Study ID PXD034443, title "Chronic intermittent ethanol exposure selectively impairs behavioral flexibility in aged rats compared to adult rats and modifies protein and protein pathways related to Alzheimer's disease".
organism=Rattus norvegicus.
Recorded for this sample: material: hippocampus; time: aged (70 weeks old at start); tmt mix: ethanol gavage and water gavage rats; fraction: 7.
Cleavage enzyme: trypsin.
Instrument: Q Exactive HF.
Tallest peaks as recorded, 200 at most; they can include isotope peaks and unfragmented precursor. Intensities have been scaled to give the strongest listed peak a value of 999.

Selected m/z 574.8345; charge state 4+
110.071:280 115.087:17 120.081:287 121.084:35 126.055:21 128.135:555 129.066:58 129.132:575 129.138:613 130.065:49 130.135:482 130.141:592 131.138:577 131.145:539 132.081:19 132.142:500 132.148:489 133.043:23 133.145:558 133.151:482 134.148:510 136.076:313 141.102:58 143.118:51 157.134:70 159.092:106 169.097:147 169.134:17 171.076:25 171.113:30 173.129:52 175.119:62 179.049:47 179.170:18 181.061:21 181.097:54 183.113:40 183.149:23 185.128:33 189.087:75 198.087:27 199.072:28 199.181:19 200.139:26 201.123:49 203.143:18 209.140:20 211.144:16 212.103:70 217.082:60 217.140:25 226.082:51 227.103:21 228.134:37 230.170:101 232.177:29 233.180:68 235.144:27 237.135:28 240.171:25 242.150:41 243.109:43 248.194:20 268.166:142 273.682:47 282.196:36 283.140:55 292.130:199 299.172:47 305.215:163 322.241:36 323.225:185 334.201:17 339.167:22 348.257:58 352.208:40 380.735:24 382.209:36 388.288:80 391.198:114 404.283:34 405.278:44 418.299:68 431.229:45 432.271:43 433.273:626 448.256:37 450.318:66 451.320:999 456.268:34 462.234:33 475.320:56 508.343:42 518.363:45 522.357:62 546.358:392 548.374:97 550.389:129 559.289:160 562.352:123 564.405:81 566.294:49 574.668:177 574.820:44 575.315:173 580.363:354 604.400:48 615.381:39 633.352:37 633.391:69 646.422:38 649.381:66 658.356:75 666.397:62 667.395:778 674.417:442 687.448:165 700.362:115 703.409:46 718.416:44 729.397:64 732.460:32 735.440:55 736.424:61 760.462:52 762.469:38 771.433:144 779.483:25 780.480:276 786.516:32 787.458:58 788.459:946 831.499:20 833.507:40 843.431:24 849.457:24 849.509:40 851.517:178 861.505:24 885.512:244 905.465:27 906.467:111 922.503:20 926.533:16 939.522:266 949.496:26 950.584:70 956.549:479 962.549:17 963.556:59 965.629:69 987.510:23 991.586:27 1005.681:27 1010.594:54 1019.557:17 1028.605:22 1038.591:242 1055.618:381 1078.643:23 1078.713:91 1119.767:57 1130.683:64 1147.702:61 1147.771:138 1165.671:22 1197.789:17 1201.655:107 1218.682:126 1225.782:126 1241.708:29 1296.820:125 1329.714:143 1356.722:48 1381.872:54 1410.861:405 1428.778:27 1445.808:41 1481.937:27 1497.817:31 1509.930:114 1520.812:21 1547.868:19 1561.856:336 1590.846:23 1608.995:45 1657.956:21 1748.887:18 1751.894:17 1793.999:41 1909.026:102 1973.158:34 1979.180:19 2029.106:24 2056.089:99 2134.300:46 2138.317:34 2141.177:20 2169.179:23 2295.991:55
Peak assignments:
m/z 451.320: y1 +K[TMTpro]
m/z 580.363: y2 +E
m/z 667.395: y3 +S
m/z 334.201: y3++
m/z 780.480: y4 +L
m/z 851.517: y5 +A
m/z 950.584: y6 +V
m/z 1078.643: y7 +Q
m/z 1241.708: y8 +Y
m/z 433.273: b1 +[TMTpro]-Q
m/z 546.358: b2 +L
m/z 674.417: b3 +Q
m/z 788.459: b4 +N
m/z 885.512: b5 +P
m/z 956.549: b6 +A
m/z 1055.618: b7 +V
m/z 1218.682: b8 +Y
m/z 1445.808: b10 +QV
m/z 562.352: y2-H2O
m/z 649.381: y3-H2O
m/z 762.469: y4-H2O
m/z 833.507: y5-H2O
m/z 771.433: b4-NH3
m/z 939.522: b6-NH3
m/z 1038.591: b7-NH3
m/z 1201.655: b8-NH3
m/z 1329.714: b9-NH3
m/z 1428.778: b10-NH3
m/z 405.278: a1
m/z 518.363: a2
m/z 646.422: a3
m/z 760.462: a4
m/z 141.102: internal-PA-CO
m/z 143.118: internal-AV-CO
m/z 157.134: internal-AL-CO
m/z 169.097: internal-PA
m/z 171.113: internal-AV
m/z 173.129: internal-LS-CO
m/z 183.113: internal-LS-H2O
m/z 185.128: internal-AL
m/z 189.087: internal-SE-CO
m/z 199.072: internal-SE-H2O
m/z 200.139: internal-QV-CO
m/z 201.123: internal-LS
m/z 212.103: internal-NP
m/z 217.082: internal-SE
m/z 228.134: internal-QV
m/z 242.150: internal-LQ
m/z 243.109: internal-QN
m/z 268.166: internal-PAV
m/z 283.140: internal-NPA
m/z 292.130: internal-YQ
m/z 299.172: internal-QVA
m/z 382.209: internal-NPAV
m/z 391.198: internal-VYQ
m/z 431.229: internal-PAVY
m/z 462.234: internal-AVYQ
m/z 559.289: internal-PAVYQ
m/z 658.356: internal-PAVYQV
m/z 136.076: immonium Y
m/z 305.215: whole tag
m/z 128.135: reporter
m/z 129.132: reporter
m/z 129.138: reporter
m/z 130.135: reporter
m/z 130.141: reporter
m/z 131.138: reporter
m/z 131.145: reporter
m/z 132.142: reporter
m/z 132.148: reporter
m/z 133.145: reporter
m/z 133.151: reporter
m/z 134.148: reporter
Best hit: [TMTpro]-QLQNPAVYQVALSEK[TMTpro]
Confidence: 99%
PTMs: a TMTpro tag on the N-terminus and a TMTpro tag on K15
Monoisotopic mass: 2295.3084 Da
Backbone bonds with an ion: 14 of 14
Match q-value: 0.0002
Observed mass: 2295.309 Da